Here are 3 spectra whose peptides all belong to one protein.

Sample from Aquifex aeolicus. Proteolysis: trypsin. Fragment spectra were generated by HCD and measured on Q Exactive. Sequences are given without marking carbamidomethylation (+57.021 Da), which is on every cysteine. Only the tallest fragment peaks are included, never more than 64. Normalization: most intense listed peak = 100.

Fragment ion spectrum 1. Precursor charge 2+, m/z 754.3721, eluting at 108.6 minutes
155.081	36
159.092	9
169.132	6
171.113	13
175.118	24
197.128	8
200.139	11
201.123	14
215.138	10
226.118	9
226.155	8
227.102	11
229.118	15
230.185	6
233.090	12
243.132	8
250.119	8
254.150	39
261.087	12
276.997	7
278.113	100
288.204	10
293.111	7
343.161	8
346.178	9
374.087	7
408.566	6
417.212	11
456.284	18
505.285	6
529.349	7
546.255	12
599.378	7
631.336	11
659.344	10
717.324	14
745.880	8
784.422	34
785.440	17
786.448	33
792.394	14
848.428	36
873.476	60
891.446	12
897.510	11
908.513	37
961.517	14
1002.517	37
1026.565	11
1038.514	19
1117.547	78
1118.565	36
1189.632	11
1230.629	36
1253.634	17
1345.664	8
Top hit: YNIDESGAEQILR (secure)
Matched peaks:
175.118,y1
250.119,a2
261.087,b2-NH3
278.113,b2
288.204,y2
343.161,int. NID
529.349,y4
786.448,y7
873.476,y8
1002.517,y9
1117.547,y10
1230.629,y11

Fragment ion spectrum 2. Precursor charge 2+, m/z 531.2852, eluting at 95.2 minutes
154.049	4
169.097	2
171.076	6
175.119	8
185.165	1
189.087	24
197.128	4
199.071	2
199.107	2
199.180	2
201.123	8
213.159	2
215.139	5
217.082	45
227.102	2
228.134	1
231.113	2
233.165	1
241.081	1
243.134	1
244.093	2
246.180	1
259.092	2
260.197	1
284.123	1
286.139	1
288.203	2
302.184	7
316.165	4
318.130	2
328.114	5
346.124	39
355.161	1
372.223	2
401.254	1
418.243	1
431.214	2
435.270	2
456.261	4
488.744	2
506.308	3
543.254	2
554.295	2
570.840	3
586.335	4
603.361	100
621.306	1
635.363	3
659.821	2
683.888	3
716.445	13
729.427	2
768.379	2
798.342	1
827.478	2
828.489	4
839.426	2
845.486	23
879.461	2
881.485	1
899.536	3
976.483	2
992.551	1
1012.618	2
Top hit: SEEIPAFIR (secure)
Matched peaks:
169.097,int. PA
175.119,y1
189.087,a2
199.071,b2-H2O
215.139,int. EI-CO
217.082,b2
241.081,int. EE-H2O
243.134,int. EI
259.092,int. EE
288.203,y2
302.184,y5++
316.165,int. PAF
318.130,a3
328.114,b3-H2O
346.124,b3
418.243,y3-NH3
435.270,y3
506.308,y4
586.335,y5-NH3
603.361,y5
716.445,y6
827.478,y7-H2O
845.486,y7

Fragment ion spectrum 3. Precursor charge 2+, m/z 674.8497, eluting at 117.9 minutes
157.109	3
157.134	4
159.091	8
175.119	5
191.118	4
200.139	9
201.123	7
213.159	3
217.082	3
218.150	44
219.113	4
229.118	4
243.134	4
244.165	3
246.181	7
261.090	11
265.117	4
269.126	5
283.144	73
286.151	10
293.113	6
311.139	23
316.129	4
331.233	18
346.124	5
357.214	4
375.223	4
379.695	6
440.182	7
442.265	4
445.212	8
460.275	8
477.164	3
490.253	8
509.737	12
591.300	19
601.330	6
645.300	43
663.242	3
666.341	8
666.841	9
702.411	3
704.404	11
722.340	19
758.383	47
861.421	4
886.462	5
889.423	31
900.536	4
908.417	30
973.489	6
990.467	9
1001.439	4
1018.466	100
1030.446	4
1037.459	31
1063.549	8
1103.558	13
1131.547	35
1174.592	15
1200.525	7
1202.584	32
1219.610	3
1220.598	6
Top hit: REPFDIMELAK (secure)
Matched peaks:
200.139,y2-H2O
201.123,y2-NH3
218.150,y2
229.118,int. DI
243.134,int. EL
261.090,int. ME
269.126,b2-NH3
286.151,b2
331.233,y3
379.695,b6++
442.265,y4-H2O
445.212,b7++
460.275,y4
509.737,b8++
645.300,b5
666.341,p-NH3++
666.841,p-NH3++ isotope
704.404,y6
758.383,b6
889.423,b7
990.467,a8
1001.439,b8-NH3
1018.466,b8
1063.549,y9
1103.558,a9
1131.547,b9
1174.592,a10
1202.584,b10

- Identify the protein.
  Uncharacterized protein aq_1545 (aq_1545, O67499).

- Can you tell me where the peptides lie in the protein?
  YNIDESGAEQILR (256-268), REPFDIMELAK (306-316), SEEIPAFIR (465-473).

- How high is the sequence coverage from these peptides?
  7% coverage, from 33 of 477 residues.